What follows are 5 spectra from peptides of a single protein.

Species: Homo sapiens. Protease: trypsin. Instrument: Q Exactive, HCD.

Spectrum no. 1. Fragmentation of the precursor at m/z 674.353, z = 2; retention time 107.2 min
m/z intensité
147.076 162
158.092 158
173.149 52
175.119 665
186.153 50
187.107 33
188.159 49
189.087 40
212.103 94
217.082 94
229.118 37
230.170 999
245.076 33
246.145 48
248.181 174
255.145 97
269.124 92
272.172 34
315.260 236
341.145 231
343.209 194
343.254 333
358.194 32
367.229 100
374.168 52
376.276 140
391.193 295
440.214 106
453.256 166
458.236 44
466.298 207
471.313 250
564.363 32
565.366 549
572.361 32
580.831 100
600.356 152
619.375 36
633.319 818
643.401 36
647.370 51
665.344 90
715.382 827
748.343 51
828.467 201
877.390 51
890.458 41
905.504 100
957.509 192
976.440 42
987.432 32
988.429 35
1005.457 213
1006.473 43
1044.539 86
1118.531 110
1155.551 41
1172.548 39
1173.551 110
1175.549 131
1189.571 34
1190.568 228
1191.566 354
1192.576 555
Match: [+229.1629]-LQEDLESER
Conf.: 99%
Matched peaks: 158.092 -> y1-NH3, 175.119 -> y1, 189.087 -> internal ES-CO, 217.082 -> internal ES, 229.118 -> internal DL, 230.170 -> cleaved tag, 245.076 -> internal ED, 315.260 -> a1, 343.254 -> b1, 374.168 -> y3-NH3, 391.193 -> y3, 471.313 -> b2, 572.361 -> a3, 600.356 -> b3, 633.319 -> y5, 665.344 -> p-H2O(2+), 715.382 -> b4, 748.343 -> y6, 828.467 -> b5, 877.390 -> y7, 957.509 -> b6, 987.432 -> y8-H2O, 988.429 -> y8-NH3, 1005.457 -> y8, 1044.539 -> b7

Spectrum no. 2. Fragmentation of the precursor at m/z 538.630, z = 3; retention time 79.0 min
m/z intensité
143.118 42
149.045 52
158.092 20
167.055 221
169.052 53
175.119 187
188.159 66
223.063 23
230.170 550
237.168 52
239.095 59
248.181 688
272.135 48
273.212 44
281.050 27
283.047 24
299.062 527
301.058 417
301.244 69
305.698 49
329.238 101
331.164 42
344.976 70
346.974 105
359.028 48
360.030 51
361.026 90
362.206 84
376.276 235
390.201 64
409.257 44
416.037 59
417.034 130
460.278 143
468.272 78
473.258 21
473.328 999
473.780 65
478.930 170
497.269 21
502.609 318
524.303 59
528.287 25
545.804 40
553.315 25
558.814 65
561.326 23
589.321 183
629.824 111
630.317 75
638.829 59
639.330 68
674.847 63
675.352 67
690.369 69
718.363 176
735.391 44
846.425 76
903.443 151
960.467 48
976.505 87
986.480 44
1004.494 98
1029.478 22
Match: [+229.1629]-VMQ[+0.9840]EQGTHPK[+229.1629]
Conf.: 99%
Matched peaks: 230.170 -> cleaved tag, 237.168 -> y2(2+), 301.244 -> a1, 305.698 -> y3(2+), 329.238 -> b1, 376.276 -> y1, 460.278 -> b2, 473.328 -> y2, 561.326 -> a3, 589.321 -> b3, 690.369 -> a4, 718.363 -> b4, 846.425 -> b5, 903.443 -> b6, 986.480 -> b7-H2O, 1004.494 -> b7

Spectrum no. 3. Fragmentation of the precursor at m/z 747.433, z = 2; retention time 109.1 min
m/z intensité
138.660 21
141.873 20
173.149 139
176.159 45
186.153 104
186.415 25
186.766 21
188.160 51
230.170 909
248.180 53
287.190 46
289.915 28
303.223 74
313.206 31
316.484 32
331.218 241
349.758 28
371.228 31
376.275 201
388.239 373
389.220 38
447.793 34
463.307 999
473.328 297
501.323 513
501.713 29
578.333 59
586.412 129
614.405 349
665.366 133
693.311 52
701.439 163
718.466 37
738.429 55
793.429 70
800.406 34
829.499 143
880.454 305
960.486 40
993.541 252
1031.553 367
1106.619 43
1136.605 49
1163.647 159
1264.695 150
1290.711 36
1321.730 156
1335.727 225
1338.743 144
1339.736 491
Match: [+229.1629]-TGLLSQSDSK[+229.1629]
Conf.: 99%
Matched peaks: 230.170 -> cleaved tag, 303.223 -> a1, 331.218 -> b1, 371.228 -> internal GLLS, 376.275 -> y1, 388.239 -> b2, 463.307 -> y2, 473.328 -> a3, 501.323 -> b3, 578.333 -> y3, 586.412 -> a4, 614.405 -> b4, 665.366 -> y4, 701.439 -> b5, 738.429 -> p-H2O(2+), 793.429 -> y5, 829.499 -> b6, 880.454 -> y6, 993.541 -> y7, 1031.553 -> b8, 1106.619 -> y8, 1163.647 -> y9

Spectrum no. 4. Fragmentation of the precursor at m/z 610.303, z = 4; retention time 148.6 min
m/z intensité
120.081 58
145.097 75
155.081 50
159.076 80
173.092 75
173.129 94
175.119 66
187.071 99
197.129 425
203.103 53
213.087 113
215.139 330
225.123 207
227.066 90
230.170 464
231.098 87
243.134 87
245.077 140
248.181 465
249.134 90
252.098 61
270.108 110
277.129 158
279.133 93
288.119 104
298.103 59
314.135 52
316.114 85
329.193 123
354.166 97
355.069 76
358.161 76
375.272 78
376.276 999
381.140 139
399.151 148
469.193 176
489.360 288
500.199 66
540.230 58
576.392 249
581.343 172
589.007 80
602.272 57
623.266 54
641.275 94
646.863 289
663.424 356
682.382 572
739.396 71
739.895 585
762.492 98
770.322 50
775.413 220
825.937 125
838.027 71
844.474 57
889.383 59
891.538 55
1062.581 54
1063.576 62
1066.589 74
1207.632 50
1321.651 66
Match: ELEDATETADAMNREVSSLK[+229.1629]
Conf.: 99%
Matched peaks: 145.097 -> internal AT-CO, 155.081 -> internal AT-H2O, 159.076 -> internal DA-CO, 173.092 -> internal AT, 187.071 -> internal DA, 203.103 -> internal TE-CO, 213.087 -> internal TE-H2O, 215.139 -> a2, 225.123 -> b2-H2O, 227.066 -> internal ED-H2O, 230.170 -> cleaved tag, 231.098 -> internal TE, 243.134 -> b2, 245.077 -> internal ED, 270.108 -> internal DAT-H2O, 288.119 -> internal DAT, 298.103 -> internal EDA-H2O, 316.114 -> internal EDA, 354.166 -> b3-H2O, 358.161 -> internal LED, 376.276 -> y1, 469.193 -> b4-H2O, 489.360 -> y2, 540.230 -> b5-H2O, 576.392 -> y3, 581.343 -> y8(2+), 641.275 -> b6-H2O, 646.863 -> y9(2+), 663.424 -> y4, 682.382 -> y10(2+), 739.895 -> y11(2+), 762.492 -> y5, 770.322 -> b7-H2O, 775.413 -> y12(2+), 825.937 -> y13(2+), 889.383 -> b8, 891.538 -> y6

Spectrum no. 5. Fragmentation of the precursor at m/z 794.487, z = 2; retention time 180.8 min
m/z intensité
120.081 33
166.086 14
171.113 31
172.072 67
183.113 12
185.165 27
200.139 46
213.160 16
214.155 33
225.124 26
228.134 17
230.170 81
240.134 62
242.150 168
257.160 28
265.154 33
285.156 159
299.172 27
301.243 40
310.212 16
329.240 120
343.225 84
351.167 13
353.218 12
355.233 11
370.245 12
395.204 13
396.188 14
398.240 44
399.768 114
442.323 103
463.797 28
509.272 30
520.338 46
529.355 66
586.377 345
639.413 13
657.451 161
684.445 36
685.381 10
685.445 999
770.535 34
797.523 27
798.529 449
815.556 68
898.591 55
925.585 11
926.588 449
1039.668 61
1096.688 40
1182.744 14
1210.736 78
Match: [+229.1629]-VISGVLQLGNIVF
Conf.: 99%
Matched peaks: 120.081 -> imm F, 166.086 -> y1, 171.113 -> internal LG, 172.072 -> internal GN, 185.165 -> internal VL-CO, 200.139 -> internal NI-CO, 213.160 -> internal VL, 214.155 -> internal LQ-CO, 228.134 -> internal NI, 230.170 -> cleaved tag, 242.150 -> internal LQ, 265.154 -> y2, 285.156 -> internal LGN, 299.172 -> internal QLG, 301.243 -> a1, 329.240 -> b1, 355.233 -> internal LQL, 398.240 -> internal GVLQ, 442.323 -> b2, 529.355 -> b3, 586.377 -> b4, 657.451 -> a5, 685.445 -> b5, 770.535 -> a6, 798.529 -> b6, 898.591 -> a7, 926.588 -> b7, 1039.668 -> b8, 1096.688 -> b9, 1182.744 -> a10, 1210.736 -> b10

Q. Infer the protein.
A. Myosin-9 (MYH9, P35579).